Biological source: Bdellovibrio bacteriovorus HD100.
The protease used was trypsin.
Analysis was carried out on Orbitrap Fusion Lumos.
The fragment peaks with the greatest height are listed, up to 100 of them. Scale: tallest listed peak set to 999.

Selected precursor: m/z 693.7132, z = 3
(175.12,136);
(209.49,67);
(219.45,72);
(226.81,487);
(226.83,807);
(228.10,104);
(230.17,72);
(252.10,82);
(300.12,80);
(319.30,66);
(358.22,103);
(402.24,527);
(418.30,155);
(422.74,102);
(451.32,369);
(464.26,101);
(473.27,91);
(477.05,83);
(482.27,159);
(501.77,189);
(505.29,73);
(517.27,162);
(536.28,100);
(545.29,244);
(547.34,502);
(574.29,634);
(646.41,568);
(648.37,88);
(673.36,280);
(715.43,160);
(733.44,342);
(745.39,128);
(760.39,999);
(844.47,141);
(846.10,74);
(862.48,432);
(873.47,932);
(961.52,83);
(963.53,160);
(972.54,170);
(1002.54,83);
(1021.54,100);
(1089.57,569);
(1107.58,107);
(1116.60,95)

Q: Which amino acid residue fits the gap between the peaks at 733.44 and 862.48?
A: A residue mass of 129.04, that of glutamate (E), matches the observed gap of 129.04.

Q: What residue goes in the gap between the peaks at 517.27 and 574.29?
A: A gap of 57.02 fits glycine (G), residue mass 57.02.

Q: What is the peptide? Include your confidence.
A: [TMTpro]-IEVSETGSVLSVGDGVAR, probability 99%

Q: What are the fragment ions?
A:
175.12: y1
402.24: y4
418.30: b1
517.27: y5
547.34: b2
574.29: y6
646.41: b3
673.36: y7
715.43: b4-H2O
733.44: b4
760.39: y8
844.47: b5-H2O
862.48: b5
873.47: y9
963.53: b6
972.54: y10
1002.54: b7-H2O
1089.57: b8-H2O
1107.58: b8
1116.60: y12

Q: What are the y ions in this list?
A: y1, y4, y5, y6, y7, y8, y9, y10 and y12.

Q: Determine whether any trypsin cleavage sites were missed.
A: No, none.

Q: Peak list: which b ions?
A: b1, b2, b3, b4, b5, b6 and b8.